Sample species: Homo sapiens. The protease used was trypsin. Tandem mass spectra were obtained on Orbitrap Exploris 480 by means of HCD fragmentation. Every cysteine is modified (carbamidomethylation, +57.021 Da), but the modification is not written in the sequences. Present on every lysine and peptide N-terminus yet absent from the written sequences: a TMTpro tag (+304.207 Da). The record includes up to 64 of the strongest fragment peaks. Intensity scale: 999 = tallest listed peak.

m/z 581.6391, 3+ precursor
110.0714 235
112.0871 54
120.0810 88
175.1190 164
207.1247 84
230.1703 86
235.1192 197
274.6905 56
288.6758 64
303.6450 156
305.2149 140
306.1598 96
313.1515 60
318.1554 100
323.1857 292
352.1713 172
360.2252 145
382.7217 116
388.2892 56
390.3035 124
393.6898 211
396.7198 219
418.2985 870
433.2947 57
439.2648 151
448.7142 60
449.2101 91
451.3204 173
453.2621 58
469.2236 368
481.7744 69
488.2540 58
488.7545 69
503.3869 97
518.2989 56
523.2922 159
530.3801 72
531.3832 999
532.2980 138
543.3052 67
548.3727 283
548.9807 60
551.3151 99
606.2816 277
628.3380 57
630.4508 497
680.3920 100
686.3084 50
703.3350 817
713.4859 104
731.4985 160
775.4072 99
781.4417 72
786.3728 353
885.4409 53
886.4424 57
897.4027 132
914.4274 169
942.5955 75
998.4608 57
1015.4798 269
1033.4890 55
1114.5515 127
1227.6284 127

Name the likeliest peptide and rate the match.
* LIVTQT(+79.97)PHYMR (0.99)

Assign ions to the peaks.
{"imm. H": 110.07, "imm. R-NH3": 112.09, "y1": 175.12, "int PH-CO": 207.12, "int PH": 235.12, "y4++": 303.65, "cleaved tag": 305.21, "y2": 306.16, "y5++": 352.17, "a1": 390.30, "y6-H3PO4++": 393.69, "b1": 418.30, "y3": 469.22, "a2": 503.39, "b2": 531.38, "p-H3PO4+++": 548.98, "y4": 606.28, "b3": 630.45, "y5-NH3": 686.31, "y5": 703.34, "b4-H2O": 713.49, "b4": 731.50, "y6-H3PO4": 786.37, "y7-H3PO4": 914.43, "b6-H3PO4": 942.60, "y8-H3PO4": 1015.48, "y9-H3PO4": 1114.55, "y10-H3PO4": 1227.63}

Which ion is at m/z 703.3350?
The ion observed at m/z 703.3350 is y5. It represents the last 5 residues (PHYMR), charge 1+.

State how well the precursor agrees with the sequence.
m/z (calc) = 581.6376; error = +2.5 ppm.

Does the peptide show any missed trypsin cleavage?
There are none.